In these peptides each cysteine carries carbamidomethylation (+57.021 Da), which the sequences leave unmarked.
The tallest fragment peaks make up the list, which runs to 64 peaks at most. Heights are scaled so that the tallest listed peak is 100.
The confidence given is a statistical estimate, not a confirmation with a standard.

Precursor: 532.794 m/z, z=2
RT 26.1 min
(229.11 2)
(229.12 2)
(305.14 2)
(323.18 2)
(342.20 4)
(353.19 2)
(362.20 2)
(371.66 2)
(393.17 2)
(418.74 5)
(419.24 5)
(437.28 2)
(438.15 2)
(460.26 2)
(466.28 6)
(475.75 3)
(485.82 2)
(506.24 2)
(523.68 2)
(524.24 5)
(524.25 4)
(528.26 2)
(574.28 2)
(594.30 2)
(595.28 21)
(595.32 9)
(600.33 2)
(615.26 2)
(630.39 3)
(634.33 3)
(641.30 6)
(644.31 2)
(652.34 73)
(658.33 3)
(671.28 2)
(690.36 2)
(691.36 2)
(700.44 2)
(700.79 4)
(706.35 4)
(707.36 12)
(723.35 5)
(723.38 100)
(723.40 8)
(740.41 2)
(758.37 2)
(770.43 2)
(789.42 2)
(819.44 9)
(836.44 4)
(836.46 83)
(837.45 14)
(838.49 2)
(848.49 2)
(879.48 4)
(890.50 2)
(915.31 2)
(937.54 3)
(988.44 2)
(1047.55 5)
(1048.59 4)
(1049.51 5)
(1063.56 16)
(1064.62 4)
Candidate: DILAGEYRK
Confidence: 99%
PTMs: none | Formula: C47H77N13O15 | Theoretical neutral mass: 1063.5662 Da | Bonds covered: 5 of 8 | Taxon: Chryseobacterium nematophagum | Precursor neutral mass: 1063.573 Da | Order not fixed by the main ion series: D1-I2, Y7-K9
Fragment annotation:
ion	m/z
b2	229.12
b3	342.20
y6-H2O²⁺	353.19
y6²⁺	362.20
y7²⁺	418.74
y7²⁺ 13C	419.24
y3	466.28
int(GEYR)	506.24
y4	595.32
y5-H2O	634.33
y5	652.34
y6-NH3	706.35
y6	723.38
y7-NH3	819.44
y7	836.46

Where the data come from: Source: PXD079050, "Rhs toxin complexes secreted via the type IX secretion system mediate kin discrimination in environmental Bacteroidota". The sample was prepared from Chryseobacterium nematophagum. Sample details: material: culture supernatant (secreted proteins); time: overnight culture; extract: TCA precipitation. Protease for the digest: trypsin. Spectra were acquired on timsTOF HT.